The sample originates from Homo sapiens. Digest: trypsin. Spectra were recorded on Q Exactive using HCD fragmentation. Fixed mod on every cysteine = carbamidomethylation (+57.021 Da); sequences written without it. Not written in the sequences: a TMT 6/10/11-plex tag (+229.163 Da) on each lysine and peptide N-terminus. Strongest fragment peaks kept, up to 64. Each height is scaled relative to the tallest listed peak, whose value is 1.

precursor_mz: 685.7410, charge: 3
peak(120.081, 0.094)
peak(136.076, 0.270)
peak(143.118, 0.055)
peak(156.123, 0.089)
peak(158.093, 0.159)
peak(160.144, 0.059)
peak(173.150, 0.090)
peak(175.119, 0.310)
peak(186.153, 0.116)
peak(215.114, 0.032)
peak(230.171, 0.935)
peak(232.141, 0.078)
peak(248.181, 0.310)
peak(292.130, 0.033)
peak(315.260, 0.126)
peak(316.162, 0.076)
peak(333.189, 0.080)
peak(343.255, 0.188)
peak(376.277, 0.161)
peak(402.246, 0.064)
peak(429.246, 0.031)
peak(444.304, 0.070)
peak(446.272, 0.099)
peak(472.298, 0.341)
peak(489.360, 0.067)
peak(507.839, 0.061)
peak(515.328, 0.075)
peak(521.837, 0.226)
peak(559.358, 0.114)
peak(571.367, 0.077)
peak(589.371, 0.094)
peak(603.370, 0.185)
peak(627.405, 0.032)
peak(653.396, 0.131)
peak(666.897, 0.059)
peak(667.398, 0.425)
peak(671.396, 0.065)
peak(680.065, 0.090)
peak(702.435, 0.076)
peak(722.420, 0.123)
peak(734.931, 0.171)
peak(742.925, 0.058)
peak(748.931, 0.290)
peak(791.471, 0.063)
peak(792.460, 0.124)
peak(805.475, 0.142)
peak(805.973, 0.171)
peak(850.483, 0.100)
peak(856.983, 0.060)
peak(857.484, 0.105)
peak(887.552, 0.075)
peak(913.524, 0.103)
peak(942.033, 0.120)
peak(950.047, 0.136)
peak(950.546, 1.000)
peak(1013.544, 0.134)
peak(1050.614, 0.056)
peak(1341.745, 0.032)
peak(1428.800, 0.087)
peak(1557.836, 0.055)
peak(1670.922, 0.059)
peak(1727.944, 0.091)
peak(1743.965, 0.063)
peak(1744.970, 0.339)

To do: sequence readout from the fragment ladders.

The precursor, m/z 685.7410 with charge state 3+, has neutral mass 2054.201 Da.

y ladder (C-terminus first), start = water + proton (19.018):
y1 175.119: +156.101 = R
y2 232.141: +57.022 = G
y3 333.189: +101.048 = T
y4 446.272: +113.083 = L/I
y5 559.358: +113.086 = L/I
y6 722.420: +163.062 = Y
y7 850.483: +128.063 = Q
y8 1013.544: +163.061 = Y
Step from the final y ion to the whole peptide (MH+): 1041.66 = an open gap

For the b series, read from the N-terminus and start from a proton (1.007):
b1 343.255: +342.248 = L/I with the terminal +229.16
b2 472.298: +129.043 = E
b3 571.367: +99.069 = V

Joining the ladders at b 571.367 and y 1013.544: 471.30 = a gap that may be K(+229.16) + N (this step gives no order)

Combined: LEV[gap 471.30]YQYLLTGR. These steps give only the mass of each gap. Each L may be isoleucine.

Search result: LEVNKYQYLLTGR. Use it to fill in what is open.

471.30 = NK(+229.16) (calculated 471.301)
Peptide mass: 2054.193 Da (calculated).

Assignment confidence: 0.99
Fragment annotation: 175.12 (y1), 232.14 (y2), 333.19 (y3), 446.27 (y4), 559.36 (y5), 722.42 (y6), 850.48 (y7), 1013.54 (y8), 742.93 (y10²⁺), 792.46 (y11²⁺), 856.98 (y12²⁺), 343.26 (b1), 472.30 (b2), 571.37 (b3), 521.84 (b5²⁺), 603.37 (b6²⁺), 667.40 (b7²⁺), 748.93 (b8²⁺), 805.48 (b9²⁺), 158.09 (y1-NH3), 215.11 (y2-NH3), 316.16 (y3-NH3), 429.25 (y4-NH3), 315.26 (a1), 444.30 (a2), 680.07 (precursor-NH3³⁺), 292.13 (int. YQ), 136.08 (immonium Y), 230.17 (cleaved tag), 805.97 (b9²⁺ M+1), 857.48 (y12²⁺ M+1)